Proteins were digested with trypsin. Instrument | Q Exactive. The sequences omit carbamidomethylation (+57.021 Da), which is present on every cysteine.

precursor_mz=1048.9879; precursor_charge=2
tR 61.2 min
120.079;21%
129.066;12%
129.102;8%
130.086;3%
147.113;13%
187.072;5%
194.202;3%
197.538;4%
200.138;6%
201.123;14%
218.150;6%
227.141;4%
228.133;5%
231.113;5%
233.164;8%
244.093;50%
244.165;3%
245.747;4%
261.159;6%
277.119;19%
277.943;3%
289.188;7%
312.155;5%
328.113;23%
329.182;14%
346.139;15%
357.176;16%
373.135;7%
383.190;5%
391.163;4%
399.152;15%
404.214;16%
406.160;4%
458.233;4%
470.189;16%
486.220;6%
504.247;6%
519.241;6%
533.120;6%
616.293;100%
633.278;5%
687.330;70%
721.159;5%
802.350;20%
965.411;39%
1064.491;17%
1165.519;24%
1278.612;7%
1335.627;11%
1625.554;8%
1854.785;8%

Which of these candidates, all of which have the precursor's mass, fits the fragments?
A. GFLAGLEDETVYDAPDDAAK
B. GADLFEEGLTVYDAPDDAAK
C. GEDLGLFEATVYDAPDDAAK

The answer is B.

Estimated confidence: 0.99
Identified fragments: [(120.079, "immonium F"), (129.066, "b2"), (129.102, "y1-H2O"), (130.086, "y1-NH3"), (147.113, "y1"), (187.072, "int. AD"), (200.138, "y2-H2O"), (201.123, "y2-NH3"), (218.150, "y2"), (233.164, "int. LF-CO"), (244.093, "b3"), (261.159, "int. LF"), (277.119, "int. FE"), (289.188, "y3"), (328.113, "int. PDD"), (329.182, "a4"), (357.176, "b4"), (373.135, "int. DDAA"), (399.152, "int. DAPD"), (404.214, "y4"), (406.160, "int. FEE"), (470.189, "int. PDDAA"), (504.247, "b5"), (519.241, "y5"), (616.293, "y6"), (633.278, "b6"), (687.330, "y7"), (802.350, "y8"), (965.411, "y9"), (1064.491, "y10"), (1165.519, "y11"), (1278.612, "y12"), (1335.627, "y13")]